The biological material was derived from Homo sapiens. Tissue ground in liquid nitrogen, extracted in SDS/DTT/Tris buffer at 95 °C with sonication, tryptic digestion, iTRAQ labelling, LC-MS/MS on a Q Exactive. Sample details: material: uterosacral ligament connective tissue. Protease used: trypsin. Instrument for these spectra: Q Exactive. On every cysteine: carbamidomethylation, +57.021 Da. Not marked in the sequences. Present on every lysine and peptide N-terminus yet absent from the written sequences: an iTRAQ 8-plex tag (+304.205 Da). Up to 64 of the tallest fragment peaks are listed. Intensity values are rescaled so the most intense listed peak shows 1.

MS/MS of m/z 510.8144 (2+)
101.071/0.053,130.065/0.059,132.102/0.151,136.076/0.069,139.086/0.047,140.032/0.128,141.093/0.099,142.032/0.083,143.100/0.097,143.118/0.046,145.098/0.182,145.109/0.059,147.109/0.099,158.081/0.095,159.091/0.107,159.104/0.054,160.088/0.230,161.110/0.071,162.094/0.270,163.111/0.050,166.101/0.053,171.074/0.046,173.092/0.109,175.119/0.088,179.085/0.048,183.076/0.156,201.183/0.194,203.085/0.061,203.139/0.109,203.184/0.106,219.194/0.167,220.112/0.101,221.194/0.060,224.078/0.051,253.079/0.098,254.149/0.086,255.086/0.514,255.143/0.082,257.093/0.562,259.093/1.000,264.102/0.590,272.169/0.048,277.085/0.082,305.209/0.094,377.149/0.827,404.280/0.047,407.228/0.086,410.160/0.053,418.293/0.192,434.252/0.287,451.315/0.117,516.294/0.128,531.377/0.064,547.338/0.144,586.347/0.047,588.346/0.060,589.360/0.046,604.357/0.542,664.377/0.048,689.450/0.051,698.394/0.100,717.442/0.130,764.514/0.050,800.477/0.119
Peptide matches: {"ELGITAL": 0.98}
Modifications: only the fixed ones | Calculated monoisotopic mass: 1019.6170 Da | Mass error: -2.7 ppm | Explained intensity: 17% | Backbone bonds with an ion: 6 of 6 | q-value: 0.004 | Protein match: Small ribosomal subunit protein uS11 (RPS14, P62263) | Location: 87-93 | Taxon: Homo sapiens | Neutral mass: 1019.614 Da | Order not fixed by the main ion series: none
Fragment ions:
y1: 132.102
y2: 203.139
b1: 434.252
b2: 547.338
b3: 604.357
b4: 717.442
b3-18: 586.347
b5-18: 800.477
a4: 689.450
cleaved tag: 305.209